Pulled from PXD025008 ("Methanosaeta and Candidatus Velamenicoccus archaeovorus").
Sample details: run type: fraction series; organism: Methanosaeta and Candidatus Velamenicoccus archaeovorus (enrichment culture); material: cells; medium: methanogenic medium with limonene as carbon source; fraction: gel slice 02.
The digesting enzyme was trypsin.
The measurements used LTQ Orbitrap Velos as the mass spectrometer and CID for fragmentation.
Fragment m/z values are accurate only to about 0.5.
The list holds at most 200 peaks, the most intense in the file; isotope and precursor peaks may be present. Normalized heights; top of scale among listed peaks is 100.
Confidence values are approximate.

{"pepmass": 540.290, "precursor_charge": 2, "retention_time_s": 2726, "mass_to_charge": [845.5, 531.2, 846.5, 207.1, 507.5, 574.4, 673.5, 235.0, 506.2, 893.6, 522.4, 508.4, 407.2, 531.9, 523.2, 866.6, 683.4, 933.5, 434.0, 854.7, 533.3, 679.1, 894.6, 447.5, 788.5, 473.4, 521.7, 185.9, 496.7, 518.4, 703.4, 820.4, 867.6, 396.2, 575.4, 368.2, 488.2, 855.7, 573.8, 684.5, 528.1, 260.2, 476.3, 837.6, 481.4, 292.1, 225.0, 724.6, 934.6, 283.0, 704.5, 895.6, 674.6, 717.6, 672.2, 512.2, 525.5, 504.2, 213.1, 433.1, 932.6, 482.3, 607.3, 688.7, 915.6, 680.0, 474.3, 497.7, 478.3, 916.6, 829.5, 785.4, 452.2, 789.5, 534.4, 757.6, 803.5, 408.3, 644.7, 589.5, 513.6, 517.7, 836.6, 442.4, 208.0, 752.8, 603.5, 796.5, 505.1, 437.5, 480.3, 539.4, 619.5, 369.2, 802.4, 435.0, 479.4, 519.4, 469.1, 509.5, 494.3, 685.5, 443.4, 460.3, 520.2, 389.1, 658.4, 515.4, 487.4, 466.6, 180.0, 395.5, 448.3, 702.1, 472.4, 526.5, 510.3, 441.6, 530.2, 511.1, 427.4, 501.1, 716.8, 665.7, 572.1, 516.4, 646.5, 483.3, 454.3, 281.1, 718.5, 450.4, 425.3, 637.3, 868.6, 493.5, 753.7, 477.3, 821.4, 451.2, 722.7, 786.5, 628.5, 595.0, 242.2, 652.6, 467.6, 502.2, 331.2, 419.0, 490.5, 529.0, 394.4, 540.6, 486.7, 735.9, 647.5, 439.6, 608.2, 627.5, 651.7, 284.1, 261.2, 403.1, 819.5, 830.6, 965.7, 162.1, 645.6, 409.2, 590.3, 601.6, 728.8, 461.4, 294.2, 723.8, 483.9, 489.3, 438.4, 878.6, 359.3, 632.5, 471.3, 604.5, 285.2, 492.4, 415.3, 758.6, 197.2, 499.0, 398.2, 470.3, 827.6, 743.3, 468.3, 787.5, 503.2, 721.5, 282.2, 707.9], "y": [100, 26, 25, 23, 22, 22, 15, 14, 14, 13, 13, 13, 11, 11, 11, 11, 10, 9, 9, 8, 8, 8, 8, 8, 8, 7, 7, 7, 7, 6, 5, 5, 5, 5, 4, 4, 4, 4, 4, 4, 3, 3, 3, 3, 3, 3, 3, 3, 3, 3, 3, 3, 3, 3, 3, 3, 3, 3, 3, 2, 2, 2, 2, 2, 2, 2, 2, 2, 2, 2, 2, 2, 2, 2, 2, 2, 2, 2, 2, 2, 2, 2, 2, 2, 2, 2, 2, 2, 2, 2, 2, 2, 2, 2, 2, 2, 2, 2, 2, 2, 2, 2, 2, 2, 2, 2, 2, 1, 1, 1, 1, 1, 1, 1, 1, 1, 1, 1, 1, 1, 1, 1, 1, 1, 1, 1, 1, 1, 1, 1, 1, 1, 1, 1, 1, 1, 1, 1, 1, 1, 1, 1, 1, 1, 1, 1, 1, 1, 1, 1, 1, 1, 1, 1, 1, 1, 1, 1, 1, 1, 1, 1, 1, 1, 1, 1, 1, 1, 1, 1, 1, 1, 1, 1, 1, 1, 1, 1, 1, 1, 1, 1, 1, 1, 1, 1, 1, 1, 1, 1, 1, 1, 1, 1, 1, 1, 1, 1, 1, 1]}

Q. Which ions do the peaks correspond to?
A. 473.4 y4, 574.4 y5 +T, 673.5 y6 +V, 788.5 y7 +D, 845.5 y8 +G, 235.0 b2 +SF, 407.2 b4 +GD, 506.2 b5 +V, 607.3 b6 +T, 820.4 b8 +NV, 933.5 b9 +I, 488.2 b5-H2O, 703.4 b7-H2O, 803.5 b8-NH3, 915.6 b9-H2O, 207.1 a2, 478.3 a5, 531.2 parent-H2O^2, 408.3 b4 13C, 474.3 y4 13C, 489.3 b5-H2O 13C, 575.4 y5 13C, 608.2 b6 13C, 674.6 y6 13C, 789.5 y7 13C, 821.4 b8 13C, 846.5 y8 13C, 934.6 b9 13C

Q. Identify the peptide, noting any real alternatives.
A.
#1 SFGDVTNVIK, probability 99%

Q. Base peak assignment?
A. m/z 845.5: y8, the last 8 residues (GDVTNVIK), charge 1+.